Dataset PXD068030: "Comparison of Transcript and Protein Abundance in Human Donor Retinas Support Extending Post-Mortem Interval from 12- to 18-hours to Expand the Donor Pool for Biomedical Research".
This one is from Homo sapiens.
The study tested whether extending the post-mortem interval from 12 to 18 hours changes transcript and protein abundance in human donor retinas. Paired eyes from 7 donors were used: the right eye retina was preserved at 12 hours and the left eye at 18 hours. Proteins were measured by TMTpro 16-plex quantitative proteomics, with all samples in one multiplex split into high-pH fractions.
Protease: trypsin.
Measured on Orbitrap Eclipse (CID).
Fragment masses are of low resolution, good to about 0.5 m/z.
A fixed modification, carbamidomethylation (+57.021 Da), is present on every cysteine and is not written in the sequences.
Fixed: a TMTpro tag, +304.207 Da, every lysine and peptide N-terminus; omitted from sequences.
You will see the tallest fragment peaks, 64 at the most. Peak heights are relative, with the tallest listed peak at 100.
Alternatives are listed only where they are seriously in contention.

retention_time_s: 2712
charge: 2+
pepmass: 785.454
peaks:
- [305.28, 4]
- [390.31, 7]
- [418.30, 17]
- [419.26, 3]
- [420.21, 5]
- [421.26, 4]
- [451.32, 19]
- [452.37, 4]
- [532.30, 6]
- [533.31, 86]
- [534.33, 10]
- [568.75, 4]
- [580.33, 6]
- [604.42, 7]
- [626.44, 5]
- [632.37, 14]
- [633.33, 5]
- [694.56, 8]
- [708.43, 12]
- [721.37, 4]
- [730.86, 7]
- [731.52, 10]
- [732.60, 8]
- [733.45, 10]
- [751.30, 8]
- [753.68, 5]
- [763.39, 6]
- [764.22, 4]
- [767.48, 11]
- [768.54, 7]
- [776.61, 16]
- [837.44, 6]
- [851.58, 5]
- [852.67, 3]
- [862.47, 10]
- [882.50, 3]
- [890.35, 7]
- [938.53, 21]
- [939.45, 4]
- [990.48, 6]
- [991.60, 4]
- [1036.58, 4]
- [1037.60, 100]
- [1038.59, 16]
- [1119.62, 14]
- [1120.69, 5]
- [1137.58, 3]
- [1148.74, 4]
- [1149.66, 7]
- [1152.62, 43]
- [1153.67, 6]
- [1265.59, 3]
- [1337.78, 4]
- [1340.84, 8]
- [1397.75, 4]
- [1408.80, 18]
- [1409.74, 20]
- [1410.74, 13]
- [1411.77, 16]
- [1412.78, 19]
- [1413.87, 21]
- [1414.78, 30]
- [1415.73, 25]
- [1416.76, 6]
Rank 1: LN(+0.98)VTEQEK
Reliability: 98%
Modifications: deamidation on N2
Chemical formula: C56[13C]14H118N12[15N]4O23
Theoretical neutral mass: 1568.8907 Da
Cleavages seen: 7 of 7
Measured neutral mass: 1568.893 Da
Stretches of unproven order: none
What each peak is: 390.31 a1, 418.30 b1, 451.32 y1, 452.37 y1 iso1, 533.31 b2, 534.33 b2 iso1, 580.33 y2, 604.42 a3, 632.37 b3, 633.33 b3 iso1, 708.43 y3, 733.45 b4, 776.61 parent-H2O^2, 837.44 y4, 862.47 b5, 938.53 y5, 939.45 y5 iso1, 990.48 b6, 991.60 b6 iso1, 1037.60 y6, 1038.59 y6 iso1, 1119.62 b7, 1120.69 b7 iso1, 1152.62 y7, 1153.67 y7 iso1